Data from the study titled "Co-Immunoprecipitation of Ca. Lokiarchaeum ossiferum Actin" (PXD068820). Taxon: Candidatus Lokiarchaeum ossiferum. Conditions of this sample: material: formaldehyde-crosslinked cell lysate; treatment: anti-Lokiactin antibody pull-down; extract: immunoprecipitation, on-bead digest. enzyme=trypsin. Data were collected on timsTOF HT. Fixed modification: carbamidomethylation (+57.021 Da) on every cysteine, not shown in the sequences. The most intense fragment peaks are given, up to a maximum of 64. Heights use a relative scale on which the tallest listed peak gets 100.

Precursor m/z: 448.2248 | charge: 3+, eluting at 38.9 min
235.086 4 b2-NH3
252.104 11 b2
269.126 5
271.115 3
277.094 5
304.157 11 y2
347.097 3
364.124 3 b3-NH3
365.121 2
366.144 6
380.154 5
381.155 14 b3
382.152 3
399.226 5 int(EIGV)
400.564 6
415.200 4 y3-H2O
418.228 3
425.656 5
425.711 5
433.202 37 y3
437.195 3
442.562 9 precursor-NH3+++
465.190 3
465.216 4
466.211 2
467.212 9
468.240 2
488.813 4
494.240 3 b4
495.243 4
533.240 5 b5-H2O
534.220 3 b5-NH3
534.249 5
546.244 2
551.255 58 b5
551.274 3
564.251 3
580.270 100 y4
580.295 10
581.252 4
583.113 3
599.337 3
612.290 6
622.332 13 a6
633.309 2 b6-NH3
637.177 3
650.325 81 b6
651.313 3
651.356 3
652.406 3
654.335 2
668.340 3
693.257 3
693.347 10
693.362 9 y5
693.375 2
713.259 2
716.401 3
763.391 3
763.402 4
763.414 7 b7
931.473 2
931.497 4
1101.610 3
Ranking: {"NHEIGVLFEER": "99%"}
Theoretical neutral mass: 1341.6677 Da; Precursor mass error: -11.3 ppm; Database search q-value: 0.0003; Organism: Candidatus Lokiarchaeum; Residues whose order the peaks leave open: N1-H2, E10-R11